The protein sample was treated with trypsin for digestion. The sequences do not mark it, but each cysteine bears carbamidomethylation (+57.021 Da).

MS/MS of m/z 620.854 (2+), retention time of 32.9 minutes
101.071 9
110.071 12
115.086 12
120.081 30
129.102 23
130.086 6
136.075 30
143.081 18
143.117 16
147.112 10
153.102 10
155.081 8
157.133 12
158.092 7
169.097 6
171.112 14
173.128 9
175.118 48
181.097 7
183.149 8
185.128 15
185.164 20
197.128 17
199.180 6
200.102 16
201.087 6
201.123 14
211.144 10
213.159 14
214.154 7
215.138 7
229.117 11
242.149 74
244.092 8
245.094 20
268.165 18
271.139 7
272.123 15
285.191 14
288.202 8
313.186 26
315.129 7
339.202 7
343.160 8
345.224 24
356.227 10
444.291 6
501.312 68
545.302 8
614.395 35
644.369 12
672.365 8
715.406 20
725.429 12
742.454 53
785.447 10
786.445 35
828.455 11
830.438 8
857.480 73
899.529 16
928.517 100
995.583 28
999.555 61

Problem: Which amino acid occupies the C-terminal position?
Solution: R, that is, arginine.

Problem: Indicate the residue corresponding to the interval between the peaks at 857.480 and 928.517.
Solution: Gap of 71.037 observed, consistent with residue mass 71.037 for alanine (A).

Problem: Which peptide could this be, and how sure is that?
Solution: AGLAAN(+0.98)QIGVGLR (very high, 98%)

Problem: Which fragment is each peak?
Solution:
a2 101.071
int. AA-CO 115.086
int. AA 143.081
int. GL-CO 143.117
int. LA-CO 157.133
y1-NH3 158.092
int. GL 171.112
y1 175.118
int. LA 185.128
a3 214.154
b3 242.149
int. N(+0.98)Q 244.092
a4 285.191
y2 288.202
b4 313.186
int. AN(+0.98)Q 315.129
y3 345.224
y4 444.291
y5 501.312
y6 614.395
y7-NH3 725.429
y7 742.454
y8 857.480
y9 928.517
y10 999.555

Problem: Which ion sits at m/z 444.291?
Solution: m/z 444.291 is identified as y4, representing the last 4 residues (VGLR), charge 1+.

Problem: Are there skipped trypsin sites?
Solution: No, none.

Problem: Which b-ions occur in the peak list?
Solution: b3 and b4.